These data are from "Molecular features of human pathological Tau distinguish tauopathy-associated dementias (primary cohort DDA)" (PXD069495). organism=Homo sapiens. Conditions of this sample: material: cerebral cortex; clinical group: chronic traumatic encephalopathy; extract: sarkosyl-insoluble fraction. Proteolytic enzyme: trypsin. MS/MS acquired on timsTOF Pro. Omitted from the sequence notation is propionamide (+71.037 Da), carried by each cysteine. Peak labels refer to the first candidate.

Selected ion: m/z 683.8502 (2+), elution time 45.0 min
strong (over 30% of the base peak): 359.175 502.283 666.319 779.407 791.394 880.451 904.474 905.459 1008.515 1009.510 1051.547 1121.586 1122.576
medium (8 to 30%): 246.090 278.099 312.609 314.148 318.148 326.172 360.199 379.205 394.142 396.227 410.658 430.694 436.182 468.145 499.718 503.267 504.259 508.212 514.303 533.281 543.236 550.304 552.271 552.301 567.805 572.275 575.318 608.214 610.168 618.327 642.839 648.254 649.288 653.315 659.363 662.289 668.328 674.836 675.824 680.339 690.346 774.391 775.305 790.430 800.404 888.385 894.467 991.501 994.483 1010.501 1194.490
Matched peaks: {"y6": 666.319, "y7 +I": 779.407, "y8 +T": 880.451, "y9 +Q": 1008.515, "y10 +L": 1121.586, "b2 +CA": 246.090, "b3 +L": 359.175, "y6-NH3": 649.288, "y10-H2O^2": 552.301, "prec-H2O^2": 674.836, "y9 13C": 1009.510}
Possible peptides:
1. CALQTIYGAEAR, confident
Formula: C58H95N17O19S; Calculated monoisotopic mass: 1365.6711 Da; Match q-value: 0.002; Source protein: Succinate dehydrogenase [ubiquinone] flavoprotein subunit, mitochondrial (SDHA, P31040); Location: 574-585; Species: Homo sapiens; Order taken from the database: C1-A2, Y7-R12